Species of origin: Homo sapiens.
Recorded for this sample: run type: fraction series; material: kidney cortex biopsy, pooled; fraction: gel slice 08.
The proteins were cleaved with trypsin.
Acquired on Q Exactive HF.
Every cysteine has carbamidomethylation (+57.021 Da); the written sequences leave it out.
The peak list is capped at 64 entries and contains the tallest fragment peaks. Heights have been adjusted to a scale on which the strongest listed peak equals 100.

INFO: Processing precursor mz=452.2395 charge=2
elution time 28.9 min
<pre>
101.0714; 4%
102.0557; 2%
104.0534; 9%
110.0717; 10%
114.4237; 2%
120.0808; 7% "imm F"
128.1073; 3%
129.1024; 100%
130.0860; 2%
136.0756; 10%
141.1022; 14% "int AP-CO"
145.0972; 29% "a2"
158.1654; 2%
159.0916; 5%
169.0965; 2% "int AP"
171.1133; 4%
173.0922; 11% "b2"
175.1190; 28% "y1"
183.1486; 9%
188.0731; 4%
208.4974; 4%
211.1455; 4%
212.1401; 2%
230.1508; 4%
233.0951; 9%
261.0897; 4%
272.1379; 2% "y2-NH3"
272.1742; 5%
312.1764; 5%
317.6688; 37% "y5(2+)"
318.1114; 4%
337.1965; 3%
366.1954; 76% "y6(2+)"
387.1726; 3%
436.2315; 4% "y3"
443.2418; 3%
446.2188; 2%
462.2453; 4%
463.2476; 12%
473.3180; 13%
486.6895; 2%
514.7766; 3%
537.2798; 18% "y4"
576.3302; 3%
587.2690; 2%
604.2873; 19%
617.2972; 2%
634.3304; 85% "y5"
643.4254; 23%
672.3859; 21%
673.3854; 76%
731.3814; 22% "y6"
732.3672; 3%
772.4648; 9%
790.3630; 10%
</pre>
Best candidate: TAPPTFNR (firm)
Mods: none
Formula: C40H62N12O12
Calculated mass: 902.4610 Da
Precursor error: +3.8 ppm
From protein: V-type proton ATPase 116 kDa subunit a 4 (ATP6V0A4, Q9HBG4)
Residues whose order the peaks leave open: T1-A2, F6-N7